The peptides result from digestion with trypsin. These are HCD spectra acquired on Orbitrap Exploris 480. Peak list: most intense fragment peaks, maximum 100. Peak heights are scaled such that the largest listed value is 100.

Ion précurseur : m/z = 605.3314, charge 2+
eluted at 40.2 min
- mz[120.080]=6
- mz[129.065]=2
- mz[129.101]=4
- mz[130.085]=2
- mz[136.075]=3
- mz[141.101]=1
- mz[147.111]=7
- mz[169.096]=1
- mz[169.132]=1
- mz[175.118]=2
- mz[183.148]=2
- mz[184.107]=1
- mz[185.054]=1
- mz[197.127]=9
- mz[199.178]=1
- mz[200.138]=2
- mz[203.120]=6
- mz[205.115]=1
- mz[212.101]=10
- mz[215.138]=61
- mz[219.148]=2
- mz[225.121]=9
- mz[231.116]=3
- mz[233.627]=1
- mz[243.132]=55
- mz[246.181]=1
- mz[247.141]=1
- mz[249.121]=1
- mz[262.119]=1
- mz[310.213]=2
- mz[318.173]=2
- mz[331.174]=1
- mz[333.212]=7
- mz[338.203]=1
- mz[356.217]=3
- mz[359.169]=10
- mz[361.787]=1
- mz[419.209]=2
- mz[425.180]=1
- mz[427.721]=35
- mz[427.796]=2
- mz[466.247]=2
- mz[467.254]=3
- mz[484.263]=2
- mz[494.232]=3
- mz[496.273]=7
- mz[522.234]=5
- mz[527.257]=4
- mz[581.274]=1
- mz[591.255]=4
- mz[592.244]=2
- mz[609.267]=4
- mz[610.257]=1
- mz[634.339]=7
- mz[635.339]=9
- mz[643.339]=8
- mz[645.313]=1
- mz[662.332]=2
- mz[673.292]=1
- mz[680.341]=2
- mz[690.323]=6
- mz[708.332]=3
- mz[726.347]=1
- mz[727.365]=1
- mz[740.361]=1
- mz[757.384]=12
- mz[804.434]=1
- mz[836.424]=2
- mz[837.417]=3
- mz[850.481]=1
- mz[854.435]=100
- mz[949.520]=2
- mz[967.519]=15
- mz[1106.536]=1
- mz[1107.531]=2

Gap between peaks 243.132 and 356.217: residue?
The distance between the peaks is 113.085, which fits the residue mass of leucine or isoleucine (L/I), 113.084.

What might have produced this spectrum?
EIIPNFYSVK, very strong, 99%

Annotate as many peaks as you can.
120.080 -> imm F, 129.101 -> y1-H2O+, 130.085 -> y1-NH3+, 136.075 -> imm Y, 147.111 -> y1+, 184.107 -> internal-PN-CO, 212.101 -> internal-PN, 215.138 -> a2+, 225.121 -> b2-H2O+, 243.132 -> b2+, 246.181 -> y2+, 262.119 -> internal-NF, 333.212 -> y3+, 338.203 -> b3-H2O+, 356.217 -> b3+, 359.169 -> internal-PNF, 419.209 -> y7-NH3++, 425.180 -> internal-NFY, 427.721 -> y7++, 484.263 -> y8++, 496.273 -> y4+, 522.234 -> internal-PNFY, 609.267 -> internal-PNFYS, 643.339 -> y5+, 708.332 -> internal-PNFYSV, 740.361 -> y6-NH3+, 757.384 -> y6+, 836.424 -> y7-H2O+, 854.435 -> y7+, 967.519 -> y8+